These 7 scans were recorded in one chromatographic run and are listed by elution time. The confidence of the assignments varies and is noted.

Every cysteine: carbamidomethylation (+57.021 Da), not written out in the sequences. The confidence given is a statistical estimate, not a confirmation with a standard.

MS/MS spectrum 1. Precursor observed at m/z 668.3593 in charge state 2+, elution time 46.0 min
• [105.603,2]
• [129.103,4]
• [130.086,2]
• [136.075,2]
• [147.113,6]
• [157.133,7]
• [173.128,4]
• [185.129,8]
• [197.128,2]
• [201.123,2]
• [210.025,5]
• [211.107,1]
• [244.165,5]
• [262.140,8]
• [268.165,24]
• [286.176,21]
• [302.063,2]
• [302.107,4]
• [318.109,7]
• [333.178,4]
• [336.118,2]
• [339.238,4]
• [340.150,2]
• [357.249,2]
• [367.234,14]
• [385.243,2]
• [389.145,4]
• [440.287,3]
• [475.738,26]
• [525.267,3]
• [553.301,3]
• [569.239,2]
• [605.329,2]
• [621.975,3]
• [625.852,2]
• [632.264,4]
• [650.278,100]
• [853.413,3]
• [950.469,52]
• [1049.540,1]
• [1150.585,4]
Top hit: AITVPGGADKYSR isolated at M+1 (prob. 0.90)
Taxon: Liquorilactobacillus hordei
Neutral mass: 1334.704 Da (M+1 peak)
Peak annotations:
y4+ 553.301
y8+ 853.413
y9+ 950.469
y9++ 475.738
y10+ 1049.540
y10++ 525.267
y11+ 1150.585
b2+ 185.129
b3+ 286.176
b4+ 385.243
b3-H2O+ 268.165
b4-H2O+ 367.234
a2+ 157.133
a4+ 357.249
TV-CO internal 173.128
VP internal 197.128
TV internal 201.123
Imm-Y 136.075

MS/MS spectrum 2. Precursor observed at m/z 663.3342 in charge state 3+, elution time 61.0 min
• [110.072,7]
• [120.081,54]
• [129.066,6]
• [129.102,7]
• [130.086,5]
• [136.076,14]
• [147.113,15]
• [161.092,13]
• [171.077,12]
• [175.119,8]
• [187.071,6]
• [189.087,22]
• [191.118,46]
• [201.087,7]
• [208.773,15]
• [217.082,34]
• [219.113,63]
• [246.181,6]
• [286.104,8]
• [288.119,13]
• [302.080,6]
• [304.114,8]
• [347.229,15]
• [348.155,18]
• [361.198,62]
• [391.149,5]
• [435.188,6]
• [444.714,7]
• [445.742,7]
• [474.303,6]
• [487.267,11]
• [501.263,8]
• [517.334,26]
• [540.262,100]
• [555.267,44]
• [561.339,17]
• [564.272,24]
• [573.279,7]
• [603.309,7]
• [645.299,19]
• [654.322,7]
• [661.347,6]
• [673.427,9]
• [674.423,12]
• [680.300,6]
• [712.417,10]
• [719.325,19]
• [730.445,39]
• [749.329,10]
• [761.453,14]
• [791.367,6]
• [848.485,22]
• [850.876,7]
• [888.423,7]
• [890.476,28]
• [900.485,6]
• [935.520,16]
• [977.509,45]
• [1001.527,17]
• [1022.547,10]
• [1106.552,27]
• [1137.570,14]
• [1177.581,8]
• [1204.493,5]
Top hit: TDATNYGYVTSTPKPGWK isolated at M+2 (prob. 0.75)
Neutral mass: 1986.981 Da (M+2 peak)
Peak annotations:
y1+ 147.113
y4+ 487.267
y6+ 712.417
y8+ 900.485
b2+ 217.082
b3+ 288.119
y1-H2O+ 129.102
y1-NH3+ 130.086
a2+ 189.087
Imm-Y 136.076

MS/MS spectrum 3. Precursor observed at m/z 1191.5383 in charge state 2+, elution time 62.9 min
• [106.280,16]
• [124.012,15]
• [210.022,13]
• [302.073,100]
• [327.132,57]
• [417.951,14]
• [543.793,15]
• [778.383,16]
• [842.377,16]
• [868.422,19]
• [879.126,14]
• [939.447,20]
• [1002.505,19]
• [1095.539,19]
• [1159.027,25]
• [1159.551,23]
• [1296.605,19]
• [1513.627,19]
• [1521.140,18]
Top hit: YYVDKGAAALEDQDYTAM[+15.9949]AGGR isolated at M+1 (prob. 0.60)
Neutral mass: 2381.062 Da (M+1 peak)
Peak annotations:
y8+ 842.377
b2+ 327.132
b8+ 868.422
b9+ 939.447
b12+ 1296.605
y8-CH4SO+ 778.383
precursor-CH4SO++ 1159.027

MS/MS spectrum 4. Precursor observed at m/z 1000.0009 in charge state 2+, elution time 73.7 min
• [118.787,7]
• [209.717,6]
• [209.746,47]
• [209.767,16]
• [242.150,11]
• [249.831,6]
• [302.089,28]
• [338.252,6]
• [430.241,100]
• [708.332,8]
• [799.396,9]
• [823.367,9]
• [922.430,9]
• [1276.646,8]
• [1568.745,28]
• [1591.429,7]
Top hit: LSEAPSHGLAIVDYDPASR isolated at M+1 (prob. 0.90)
Taxon: Liquorilactobacillus hordei
Neutral mass: 1997.987 Da (M+1 peak)
Peak annotations:
y4+ 430.241
y6+ 708.332
y7+ 823.367
y8+ 922.430
y12+ 1276.646
y15++ 799.396
b15+ 1568.745
GLA internal 242.150

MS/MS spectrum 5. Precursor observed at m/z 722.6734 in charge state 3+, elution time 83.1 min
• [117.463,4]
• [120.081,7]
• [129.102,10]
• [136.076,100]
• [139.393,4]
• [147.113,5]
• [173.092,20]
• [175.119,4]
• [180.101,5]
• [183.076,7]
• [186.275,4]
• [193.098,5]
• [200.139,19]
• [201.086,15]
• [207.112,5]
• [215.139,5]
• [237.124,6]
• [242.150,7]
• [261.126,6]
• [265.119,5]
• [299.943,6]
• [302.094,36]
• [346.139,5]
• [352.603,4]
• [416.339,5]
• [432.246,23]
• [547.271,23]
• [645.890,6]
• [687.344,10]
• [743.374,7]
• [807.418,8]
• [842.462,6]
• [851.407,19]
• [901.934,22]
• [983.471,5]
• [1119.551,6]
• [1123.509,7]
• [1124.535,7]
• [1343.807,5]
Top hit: EAYTGDGVHINSDFLN[+0.9840]GLDK (prob. 0.90)
Taxon: Liquorilactobacillus hordei
Neutral mass: 2164.998 Da
Peak annotations:
y1+ 147.113
y4+ 432.246
y5+ 547.271
y7+ 807.418
y10+ 1123.509
y12++ 687.344
y16++ 851.407
y17++ 901.934
y18++ 983.471
b2+ 201.086
y1-H2O+ 129.102
b2-H2O+ 183.076
b3-H2O+ 346.139
a2+ 173.092
YT-CO internal 237.124
YT internal 265.119
Imm-F 120.081
Imm-Y 136.076

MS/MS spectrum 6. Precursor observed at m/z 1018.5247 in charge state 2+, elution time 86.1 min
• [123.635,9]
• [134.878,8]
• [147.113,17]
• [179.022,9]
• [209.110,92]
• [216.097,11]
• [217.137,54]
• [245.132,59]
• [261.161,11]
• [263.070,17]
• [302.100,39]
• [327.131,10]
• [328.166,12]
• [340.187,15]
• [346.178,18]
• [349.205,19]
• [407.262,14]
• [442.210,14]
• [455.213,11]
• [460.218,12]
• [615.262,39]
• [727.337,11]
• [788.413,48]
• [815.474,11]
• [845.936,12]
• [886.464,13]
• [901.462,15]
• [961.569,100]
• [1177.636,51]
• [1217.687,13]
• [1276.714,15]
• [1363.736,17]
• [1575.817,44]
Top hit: MLTNPDSVTDPSLKEFIK isolated at M+1 (prob. 0.99)
Taxon: Liquorilactobacillus hordei
Neutral mass: 2035.035 Da (M+1 peak)
Peak annotations:
y1+ 147.113
y3+ 407.262
y8+ 961.569
y10+ 1177.636
y11+ 1276.714
y12+ 1363.736
y14+ 1575.817
y14++ 788.413
b2+ 245.132
b3+ 346.178
b4+ 460.218
b3-H2O+ 328.166
b4-H2O+ 442.210
a2+ 217.137
TN internal 216.097
FI internal 261.161
NPD internal 327.131
PDSVTD internal 615.262

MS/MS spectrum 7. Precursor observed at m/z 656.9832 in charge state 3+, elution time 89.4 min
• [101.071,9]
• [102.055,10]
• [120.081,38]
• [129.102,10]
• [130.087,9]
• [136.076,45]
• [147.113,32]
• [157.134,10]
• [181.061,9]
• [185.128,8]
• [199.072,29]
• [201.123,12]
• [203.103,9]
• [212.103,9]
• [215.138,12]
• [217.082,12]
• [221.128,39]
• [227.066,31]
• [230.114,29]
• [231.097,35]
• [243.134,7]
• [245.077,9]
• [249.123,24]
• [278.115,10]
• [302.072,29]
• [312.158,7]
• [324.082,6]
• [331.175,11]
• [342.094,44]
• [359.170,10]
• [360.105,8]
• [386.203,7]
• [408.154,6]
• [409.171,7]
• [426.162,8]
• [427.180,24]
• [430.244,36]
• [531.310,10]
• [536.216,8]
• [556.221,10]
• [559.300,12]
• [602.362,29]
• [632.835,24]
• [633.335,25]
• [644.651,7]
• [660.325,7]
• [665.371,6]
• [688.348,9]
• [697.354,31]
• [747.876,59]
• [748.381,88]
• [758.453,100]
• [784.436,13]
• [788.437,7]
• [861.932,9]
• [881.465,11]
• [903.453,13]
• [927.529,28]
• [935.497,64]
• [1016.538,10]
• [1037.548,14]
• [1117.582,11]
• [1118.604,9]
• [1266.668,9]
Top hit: EDDLTEFTLDKETPWK isolated at M+2 (prob. 0.99)
Taxon: Liquorilactobacillus hordei
Neutral mass: 1967.928 Da (M+2 peak)
Peak annotations:
y1+ 147.113
y3+ 430.244
y5+ 660.325
y6+ 788.437
y7+ 903.453
y8+ 1016.538
y9+ 1117.582
y9++ 559.300
y10++ 632.835
y11++ 697.354
y12++ 747.876
y14++ 861.932
b2+ 245.077
b3+ 360.105
y1-H2O+ 129.102
y1-NH3+ 130.087
y6-NH3++ 386.203
y11-H2O++ 688.348
b2-H2O+ 227.066
b3-H2O+ 342.094
b5-H2O+ 556.221
a1+ 102.055
a2+ 217.082
Imm-F 120.081
y10++ isotope 633.335
y12++ isotope 748.381

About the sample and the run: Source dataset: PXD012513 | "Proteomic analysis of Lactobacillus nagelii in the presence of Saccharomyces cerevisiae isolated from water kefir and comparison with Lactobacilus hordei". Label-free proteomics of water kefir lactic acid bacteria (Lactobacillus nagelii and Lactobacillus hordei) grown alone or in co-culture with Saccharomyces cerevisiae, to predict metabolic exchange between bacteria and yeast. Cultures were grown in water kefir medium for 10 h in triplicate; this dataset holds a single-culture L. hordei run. Cleavage enzyme: trypsin. Run on Q Exactive HF, fragmented with HCD.